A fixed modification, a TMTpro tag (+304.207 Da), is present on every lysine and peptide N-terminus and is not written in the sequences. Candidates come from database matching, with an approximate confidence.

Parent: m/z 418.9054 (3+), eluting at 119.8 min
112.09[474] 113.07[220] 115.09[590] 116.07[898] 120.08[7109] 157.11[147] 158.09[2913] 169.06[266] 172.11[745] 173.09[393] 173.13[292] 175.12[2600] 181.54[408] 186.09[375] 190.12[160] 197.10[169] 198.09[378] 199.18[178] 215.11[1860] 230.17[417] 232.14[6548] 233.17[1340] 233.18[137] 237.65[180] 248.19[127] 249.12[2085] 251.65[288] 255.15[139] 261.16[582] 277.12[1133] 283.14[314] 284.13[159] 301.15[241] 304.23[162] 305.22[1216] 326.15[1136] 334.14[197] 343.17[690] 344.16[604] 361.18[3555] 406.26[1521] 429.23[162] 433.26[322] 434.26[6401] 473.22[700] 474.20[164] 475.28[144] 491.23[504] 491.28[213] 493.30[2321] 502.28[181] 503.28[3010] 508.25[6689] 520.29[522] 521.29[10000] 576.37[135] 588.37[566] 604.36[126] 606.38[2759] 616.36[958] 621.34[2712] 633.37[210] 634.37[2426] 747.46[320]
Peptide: ESLLFEGR, very strong
Modified residues: only the fixed ones | Precursor error: +0.3 ppm | Intensity explained: 86% | Protein's organism: Mus musculus | Stretches of unproven order: none
Annotated peaks:
| m/z | ion |
|---|---|
| 112.09 | imm. R-NH3 |
| 120.08 | imm. F |
| 157.11 | y1-H2O |
| 158.09 | y1-NH3 |
| 175.12 | y1 |
| 215.11 | y2-NH3 |
| 232.14 | y2 |
| 233.17 | internal-LF-CO |
| 249.12 | internal-FE-CO |
| 261.16 | internal-LF |
| 277.12 | internal-FE |
| 305.22 | whole tag |
| 334.14 | internal-FEG |
| 343.17 | y3-H2O |
| 344.16 | y3-NH3 |
| 361.18 | y3 |
| 406.26 | a1 |
| 434.26 | b1 |
| 491.23 | y4-NH3 |
| 493.30 | a2 |
| 503.28 | b2-H2O |
| 508.25 | y4 |
| 521.29 | b2 |
| 606.38 | a3 |
| 616.36 | b3-H2O |
| 621.34 | y5 |
| 634.37 | b3 |
| 747.46 | b4 |

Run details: The sample analysed here came from Mus musculus. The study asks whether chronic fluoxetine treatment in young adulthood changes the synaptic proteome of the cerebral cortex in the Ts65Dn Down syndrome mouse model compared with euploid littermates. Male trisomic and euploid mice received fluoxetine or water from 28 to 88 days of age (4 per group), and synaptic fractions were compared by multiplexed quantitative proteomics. Experimental condition: strain: Ts65Dn x B6C3F1 offspring; material: cerebral cortex synaptic fraction; extract: Triton-insoluble synaptic fraction. Digested with trypsin. The instrument in this experiment was Orbitrap Fusion.